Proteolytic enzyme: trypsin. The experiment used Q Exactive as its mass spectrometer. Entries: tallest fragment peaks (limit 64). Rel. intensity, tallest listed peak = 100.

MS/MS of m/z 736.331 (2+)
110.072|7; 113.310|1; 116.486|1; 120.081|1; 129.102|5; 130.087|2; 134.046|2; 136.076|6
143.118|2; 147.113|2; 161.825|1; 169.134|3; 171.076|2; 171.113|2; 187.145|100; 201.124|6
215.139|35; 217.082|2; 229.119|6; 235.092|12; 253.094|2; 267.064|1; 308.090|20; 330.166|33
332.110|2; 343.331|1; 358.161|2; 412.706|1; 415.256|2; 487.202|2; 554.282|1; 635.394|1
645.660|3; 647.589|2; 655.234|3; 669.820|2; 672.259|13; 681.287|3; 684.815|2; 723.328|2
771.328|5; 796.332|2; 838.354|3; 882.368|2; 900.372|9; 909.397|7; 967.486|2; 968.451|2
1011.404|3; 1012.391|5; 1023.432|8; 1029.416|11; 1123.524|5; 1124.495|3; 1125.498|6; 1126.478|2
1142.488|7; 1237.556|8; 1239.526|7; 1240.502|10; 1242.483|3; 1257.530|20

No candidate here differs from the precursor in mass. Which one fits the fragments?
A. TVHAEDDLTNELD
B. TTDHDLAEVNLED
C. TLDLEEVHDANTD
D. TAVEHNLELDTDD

Option C, TLDLEEVHDANTD. Matched b and y ions per candidate: 3 for A, 2 for B, 13 for C and 2 for D.

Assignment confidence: almost certain
Peak labels:
| m/z | ion |
|---|---|
| 134.046 | y1 +D |
| 235.092 | y2 +T |
| 672.259 | y6 |
| 771.328 | y7 +V |
| 900.372 | y8 +E |
| 1029.416 | y9 +E |
| 1142.488 | y10 +L |
| 1257.530 | y11 +D |
| 215.139 | b2 +TL |
| 330.166 | b3 +D |
| 1123.524 | b10 |
| 1237.556 | b11 +N |
| 669.820 | b12++ +T |
| 217.082 | y2-H2O |
| 332.110 | y3-NH3 |
| 655.234 | y6-NH3 |
| 882.368 | y8-H2O |
| 1011.404 | y9-H2O |
| 1012.391 | y9-NH3 |
| 1124.495 | y10-H2O |
| 1239.526 | y11-H2O |
| 1240.502 | y11-NH3 |
| 554.282 | b5-H2O |
| 187.145 | a2 |
| 201.124 | internal LD-CO |
| 229.119 | internal LD |
| 253.094 | internal HD |
| 358.161 | internal DLE |
| 487.202 | internal DLEE |
| 110.072 | Imm-H |